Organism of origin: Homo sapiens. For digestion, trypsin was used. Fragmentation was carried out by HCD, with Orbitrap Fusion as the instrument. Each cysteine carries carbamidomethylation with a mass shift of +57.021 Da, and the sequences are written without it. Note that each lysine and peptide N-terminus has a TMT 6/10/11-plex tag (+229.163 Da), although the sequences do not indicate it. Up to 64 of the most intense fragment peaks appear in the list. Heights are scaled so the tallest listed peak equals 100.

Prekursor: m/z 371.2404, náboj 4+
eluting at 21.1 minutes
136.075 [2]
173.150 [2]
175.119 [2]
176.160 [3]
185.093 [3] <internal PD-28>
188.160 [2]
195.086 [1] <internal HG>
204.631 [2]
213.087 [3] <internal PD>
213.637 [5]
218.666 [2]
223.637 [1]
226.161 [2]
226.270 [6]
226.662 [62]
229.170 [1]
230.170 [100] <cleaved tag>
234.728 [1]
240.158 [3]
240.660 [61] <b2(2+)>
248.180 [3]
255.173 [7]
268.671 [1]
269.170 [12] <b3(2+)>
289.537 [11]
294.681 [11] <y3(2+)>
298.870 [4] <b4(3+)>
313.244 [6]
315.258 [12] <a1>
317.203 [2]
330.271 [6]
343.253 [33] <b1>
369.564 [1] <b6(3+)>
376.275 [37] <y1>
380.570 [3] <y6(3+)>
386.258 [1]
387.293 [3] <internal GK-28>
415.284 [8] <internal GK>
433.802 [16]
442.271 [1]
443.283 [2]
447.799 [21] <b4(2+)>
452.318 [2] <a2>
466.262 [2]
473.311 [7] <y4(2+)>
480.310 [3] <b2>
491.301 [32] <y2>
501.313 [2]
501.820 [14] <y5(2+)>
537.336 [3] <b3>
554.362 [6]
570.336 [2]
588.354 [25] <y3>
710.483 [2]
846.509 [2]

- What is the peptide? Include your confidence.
  * LHGKPDK	99%

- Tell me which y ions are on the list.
  y1, y2, y3, y4, y5 and y6.

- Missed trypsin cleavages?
  No site was missed.

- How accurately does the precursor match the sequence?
  The mass error is -0.6 ppm, as the calculated m/z is 371.2406.

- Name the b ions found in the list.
  b1, b2, b3, b4 and b6.